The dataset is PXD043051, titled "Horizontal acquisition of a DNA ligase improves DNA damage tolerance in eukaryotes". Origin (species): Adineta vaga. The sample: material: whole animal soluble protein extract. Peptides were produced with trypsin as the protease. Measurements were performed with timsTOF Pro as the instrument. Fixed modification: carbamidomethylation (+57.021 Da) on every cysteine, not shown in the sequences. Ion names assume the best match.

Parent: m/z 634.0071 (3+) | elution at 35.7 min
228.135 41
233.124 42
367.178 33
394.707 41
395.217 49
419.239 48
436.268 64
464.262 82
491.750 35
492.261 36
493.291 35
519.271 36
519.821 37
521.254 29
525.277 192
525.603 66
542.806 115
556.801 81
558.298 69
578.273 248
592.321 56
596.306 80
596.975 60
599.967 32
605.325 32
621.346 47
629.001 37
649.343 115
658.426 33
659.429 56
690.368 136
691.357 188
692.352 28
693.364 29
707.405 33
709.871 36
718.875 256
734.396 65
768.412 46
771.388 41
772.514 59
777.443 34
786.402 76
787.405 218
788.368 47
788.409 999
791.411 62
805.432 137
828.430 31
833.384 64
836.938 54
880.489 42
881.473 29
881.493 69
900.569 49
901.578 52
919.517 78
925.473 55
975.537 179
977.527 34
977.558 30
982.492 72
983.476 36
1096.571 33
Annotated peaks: y5 (521.254), y6 +G (578.273), y7 +I (691.357), y8 +P (788.409), y8(2+) (394.707), y9 +H (925.473), y10 +G (982.492), y10(2+) (491.750), y16(2+) (718.875), y17(2+) +H (787.405), y18(2+) +V (836.938), y18(3+) (558.298), y19(3+) +N (596.306), b2 +LN (228.135), b4 +VH (464.262), b8 (734.396), b9 +A (805.432), b11 +LG (975.537), b12(2+) +H (556.801), b13(2+) +P (605.325), y8-NH3 (771.388), y16-H2O(2+) (709.871), y18-NH3(2+) (828.430), a4 (436.268), a9 (777.443)
Putative peptide: LNVHGGGVALGHPIGMSGAR [secure, 99%]
Modified residues: none
Molecular formula: C81H134N28O23S
Calculated monoisotopic mass: 1898.9897 Da
Precursor mass error: +5.1 ppm
Share of listed intensity explained: 59%
Backbone bonds with an ion: 12 of 19
Measured neutral mass: 1898.999 Da